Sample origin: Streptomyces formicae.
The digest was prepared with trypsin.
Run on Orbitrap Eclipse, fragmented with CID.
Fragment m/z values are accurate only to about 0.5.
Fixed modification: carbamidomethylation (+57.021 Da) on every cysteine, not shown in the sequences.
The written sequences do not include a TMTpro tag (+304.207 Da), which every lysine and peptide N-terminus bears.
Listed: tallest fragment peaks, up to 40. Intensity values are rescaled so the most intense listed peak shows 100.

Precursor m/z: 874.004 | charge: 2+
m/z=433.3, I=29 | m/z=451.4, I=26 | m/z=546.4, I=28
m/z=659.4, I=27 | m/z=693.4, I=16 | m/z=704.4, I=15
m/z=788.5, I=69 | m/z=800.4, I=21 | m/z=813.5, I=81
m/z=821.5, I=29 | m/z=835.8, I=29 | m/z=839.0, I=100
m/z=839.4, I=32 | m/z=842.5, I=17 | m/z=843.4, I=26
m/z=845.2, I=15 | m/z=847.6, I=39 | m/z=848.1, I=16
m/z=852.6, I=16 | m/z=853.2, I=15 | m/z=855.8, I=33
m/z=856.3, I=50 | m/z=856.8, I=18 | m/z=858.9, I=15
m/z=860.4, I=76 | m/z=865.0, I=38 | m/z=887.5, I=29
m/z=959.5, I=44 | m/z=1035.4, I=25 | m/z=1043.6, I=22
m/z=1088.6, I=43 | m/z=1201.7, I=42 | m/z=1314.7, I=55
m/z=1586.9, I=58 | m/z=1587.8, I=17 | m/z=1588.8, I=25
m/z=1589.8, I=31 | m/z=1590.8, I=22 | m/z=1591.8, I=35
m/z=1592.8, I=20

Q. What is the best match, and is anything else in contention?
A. QLLEVGVSIANSGR (0.99)

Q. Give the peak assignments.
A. 433.3 b1 or y4, 546.4 b2, 659.4 b3, 704.4 y7, 788.5 b4, 842.5 y9-H2O, 843.4 y9-NH3, 860.4 y9, 865.0 precursor-H2O^2, 887.5 b5, 959.5 y10, 1043.6 b7, 1088.6 y11, 1201.7 y12, 1314.7 y13

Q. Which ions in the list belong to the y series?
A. y7, y9, y10, y11, y12 and y13.

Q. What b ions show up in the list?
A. b2, b3, b4, b5 and b7.